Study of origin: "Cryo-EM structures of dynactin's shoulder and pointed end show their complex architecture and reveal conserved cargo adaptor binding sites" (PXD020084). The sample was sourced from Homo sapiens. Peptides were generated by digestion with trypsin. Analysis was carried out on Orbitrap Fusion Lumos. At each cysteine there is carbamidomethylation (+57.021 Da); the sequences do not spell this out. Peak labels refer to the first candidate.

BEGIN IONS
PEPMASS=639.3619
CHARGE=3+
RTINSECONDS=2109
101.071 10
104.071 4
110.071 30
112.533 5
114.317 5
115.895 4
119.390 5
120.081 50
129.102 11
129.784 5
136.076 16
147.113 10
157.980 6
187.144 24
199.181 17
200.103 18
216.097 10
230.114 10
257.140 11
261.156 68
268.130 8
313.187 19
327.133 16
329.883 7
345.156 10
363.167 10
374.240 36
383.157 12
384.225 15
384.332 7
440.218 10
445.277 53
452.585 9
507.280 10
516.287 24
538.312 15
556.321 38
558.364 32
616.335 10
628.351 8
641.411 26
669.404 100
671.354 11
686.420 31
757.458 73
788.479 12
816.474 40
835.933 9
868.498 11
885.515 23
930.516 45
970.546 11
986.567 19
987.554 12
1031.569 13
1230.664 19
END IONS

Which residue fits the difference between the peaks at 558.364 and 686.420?
A difference of 128.056 is observed; it matches glutamine (Q), residue mass 128.059.

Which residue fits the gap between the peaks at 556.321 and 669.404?
The spacing of 113.083 matches leucine or isoleucine (L/I), whose residue mass is 113.084.

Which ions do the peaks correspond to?
147.113 y1
261.156 y3
374.240 y4
445.277 y5
558.364 y6
686.420 y7
757.458 y8
885.515 y9
986.567 y10
556.321 b5
669.404 b6
816.474 b7
930.516 b8
1031.569 b9
516.287 b9 2+
1230.664 b11
129.102 y1-H2O
868.498 y9-NH3
538.312 b5-H2O
507.280 b9-H2O 2+
671.354 b12-NH3 2+
641.411 a6
788.479 a7
200.103 internal-QA
216.097 internal-NT
230.114 internal-TQ
313.187 internal-AQI
345.156 internal-FNT-H2O
363.167 internal-FNT
384.225 internal-AQIA
101.071 imm Q
120.081 imm F

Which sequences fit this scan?
GRQLTIFNTQAQIAIGGK
Estimated confidence: 0.99
Next best: none

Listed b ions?
b5, b6, b7, b8, b9 and b11.